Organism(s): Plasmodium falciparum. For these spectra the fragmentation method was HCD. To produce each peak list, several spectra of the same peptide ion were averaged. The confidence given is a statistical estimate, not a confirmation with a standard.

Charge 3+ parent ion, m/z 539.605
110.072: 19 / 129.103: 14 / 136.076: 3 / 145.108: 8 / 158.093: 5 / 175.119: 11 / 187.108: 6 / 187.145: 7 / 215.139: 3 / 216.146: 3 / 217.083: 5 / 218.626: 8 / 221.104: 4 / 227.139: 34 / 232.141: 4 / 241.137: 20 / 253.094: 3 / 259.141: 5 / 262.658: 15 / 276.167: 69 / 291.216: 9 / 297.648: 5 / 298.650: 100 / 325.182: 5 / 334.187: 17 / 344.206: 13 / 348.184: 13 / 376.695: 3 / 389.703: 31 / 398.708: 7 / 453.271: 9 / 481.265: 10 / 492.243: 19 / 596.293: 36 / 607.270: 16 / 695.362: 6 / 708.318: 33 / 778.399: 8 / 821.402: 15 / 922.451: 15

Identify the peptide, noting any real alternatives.
[iTRAQ4plex]-AQHDVTLTDTDTR (prob. 0.99)

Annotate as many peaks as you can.
175.119 [y1 +R], 276.167 [y2 +T], 492.243 [y4 +TD], 607.270 [y5 +D], 708.318 [y6 +T], 821.402 [y7 +L], 922.451 [y8 +T], 216.146 [b1 +[iTRAQ4plex]-A], 344.206 [b2 +Q], 481.265 [b3 +H], 241.137 [b3++], 596.293 [b4 +D], 298.650 [b4++], 695.362 [b5 +V], 348.184 [b5++], 398.708 [b6++ +T], 158.093 [y1-NH3], 259.141 [y2-NH3], 778.399 [b6-H2O], 389.703 [b6-H2O++], 453.271 [a3], 187.145 [int TL-CO], 215.139 [int TL], 217.083 [int TD], 253.094 [int HD], 110.072 [imm. H], 145.108 [whole tag]

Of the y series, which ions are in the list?
y1, y2, y4, y5, y6, y7 and y8.

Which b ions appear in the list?
b1, b2, b3, b4, b5 and b6.

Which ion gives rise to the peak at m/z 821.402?
m/z 821.402 represents y7, namely the last 7 residues (LTDTDTR), charge 1+.